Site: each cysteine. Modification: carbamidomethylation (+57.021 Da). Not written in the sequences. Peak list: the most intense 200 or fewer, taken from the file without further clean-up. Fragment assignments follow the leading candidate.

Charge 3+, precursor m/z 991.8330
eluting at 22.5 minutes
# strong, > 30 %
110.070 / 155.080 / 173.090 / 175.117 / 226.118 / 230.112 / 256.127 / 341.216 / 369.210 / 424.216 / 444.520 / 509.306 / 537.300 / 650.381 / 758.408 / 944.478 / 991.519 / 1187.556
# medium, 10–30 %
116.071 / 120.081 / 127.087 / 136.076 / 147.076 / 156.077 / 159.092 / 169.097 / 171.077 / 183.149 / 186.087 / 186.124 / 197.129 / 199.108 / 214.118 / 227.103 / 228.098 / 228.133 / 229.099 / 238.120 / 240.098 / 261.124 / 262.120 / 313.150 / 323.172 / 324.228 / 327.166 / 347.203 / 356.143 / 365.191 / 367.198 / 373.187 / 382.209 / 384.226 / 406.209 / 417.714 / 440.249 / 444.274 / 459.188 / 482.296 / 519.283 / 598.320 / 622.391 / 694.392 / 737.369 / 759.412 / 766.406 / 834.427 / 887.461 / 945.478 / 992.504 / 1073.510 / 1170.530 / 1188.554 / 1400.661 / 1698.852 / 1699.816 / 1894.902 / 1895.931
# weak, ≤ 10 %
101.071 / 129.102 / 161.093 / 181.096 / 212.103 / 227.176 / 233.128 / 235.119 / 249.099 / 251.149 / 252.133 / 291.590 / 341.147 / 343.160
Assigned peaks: {"175.12": "y1 +R", "347.20": "y3 +TA", "758.41": "y7", "887.46": "y8 +E", "944.48": "y9 +G", "1073.51": "y10 +E", "1187.56": "y11 +N", "1400.66": "y13 +NV", "1698.85": "y16 +GQI", "343.16": "b4", "1170.53": "y11-NH3", "171.08": "b2-H2O", "228.10": "b3-H2O", "161.09": "a2", "252.13": "internal GPP", "256.13": "internal TGP", "313.15": "internal PTN", "323.17": "internal PPQ", "365.19": "internal VQH", "373.19": "internal PQF", "382.21": "internal PVGQ", "737.37": "internal PQFVQH", "101.07": "imm(Q)", "110.07": "imm(H)", "120.08": "imm(F)", "759.41": "y7 iso1", "945.48": "y9 iso1", "1188.55": "y11 iso1"}
Matches:
1. STGPPQFVQHPVGQINVNEGEPTNVTAR | 0.90
PTMs: none
Molecular formula: C128H201N39O43
Calculated monoisotopic mass: 2972.4740 Da
Error: +1.1 ppm
Backbone bonds with an ion: 10 of 27
Observed mass: 2972.477 Da
Stretches of unproven order: S1-P4, P5-V12, G13-I15, N16-V17, P22-V25, T26-A27

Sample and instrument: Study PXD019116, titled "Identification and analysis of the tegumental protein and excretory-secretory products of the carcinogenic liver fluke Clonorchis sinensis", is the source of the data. Organisms in this study: Rattus norvegicus and Clonorchis sinensis. Sample conditions: time: adult stage. Digestion of the proteins employed trypsin. Instrument used: LTQ Orbitrap Elite.